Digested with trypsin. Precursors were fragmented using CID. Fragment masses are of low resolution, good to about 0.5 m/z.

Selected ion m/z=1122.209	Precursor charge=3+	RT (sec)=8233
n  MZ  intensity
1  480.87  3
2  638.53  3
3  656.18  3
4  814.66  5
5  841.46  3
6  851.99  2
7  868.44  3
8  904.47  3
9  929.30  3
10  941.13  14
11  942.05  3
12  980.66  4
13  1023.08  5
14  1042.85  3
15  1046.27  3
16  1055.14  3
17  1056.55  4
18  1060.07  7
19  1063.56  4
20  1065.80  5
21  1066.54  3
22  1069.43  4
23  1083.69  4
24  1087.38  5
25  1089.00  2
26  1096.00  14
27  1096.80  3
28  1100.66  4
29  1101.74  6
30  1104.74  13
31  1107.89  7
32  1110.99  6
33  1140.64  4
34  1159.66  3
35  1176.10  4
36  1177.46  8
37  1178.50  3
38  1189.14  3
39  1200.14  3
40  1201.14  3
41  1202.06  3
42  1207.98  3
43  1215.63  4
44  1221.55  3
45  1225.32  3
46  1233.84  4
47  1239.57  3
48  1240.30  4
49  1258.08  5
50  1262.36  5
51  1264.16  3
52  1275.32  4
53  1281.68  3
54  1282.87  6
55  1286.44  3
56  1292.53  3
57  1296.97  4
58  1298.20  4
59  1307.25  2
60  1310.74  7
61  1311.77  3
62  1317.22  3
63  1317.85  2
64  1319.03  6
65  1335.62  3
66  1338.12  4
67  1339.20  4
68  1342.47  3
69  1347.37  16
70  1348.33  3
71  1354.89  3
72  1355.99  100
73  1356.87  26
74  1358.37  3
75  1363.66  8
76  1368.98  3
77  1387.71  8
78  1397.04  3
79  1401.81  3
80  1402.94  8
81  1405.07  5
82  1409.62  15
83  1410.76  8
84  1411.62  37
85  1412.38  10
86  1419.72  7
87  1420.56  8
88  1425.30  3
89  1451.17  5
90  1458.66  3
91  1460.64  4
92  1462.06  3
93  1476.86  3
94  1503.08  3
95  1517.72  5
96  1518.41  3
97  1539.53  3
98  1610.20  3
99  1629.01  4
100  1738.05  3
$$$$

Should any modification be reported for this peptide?
Yes, it bears carbamidomethylation on C20.

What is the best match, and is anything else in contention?
GIENIQPFLYHFYDMSVGIC[Carbamidomethyl]HNGNLINAK
ID confidence: secure, 99%

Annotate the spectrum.
941.13 is y24-H2O³⁺ or y24-NH3³⁺ | 980.66 is y9 | 1096.00 is y19²⁺ | 1140.64 is y10 | 1307.25 is y22²⁺ | 1310.74 is y12 | 1311.77 is y12 M+1 | 1347.37 is b23²⁺ | 1355.99 is y23²⁺ | 1409.62 is y13 | 1410.76 is y13 M+1 | 1411.62 is y24-NH3²⁺ | 1419.72 is y24²⁺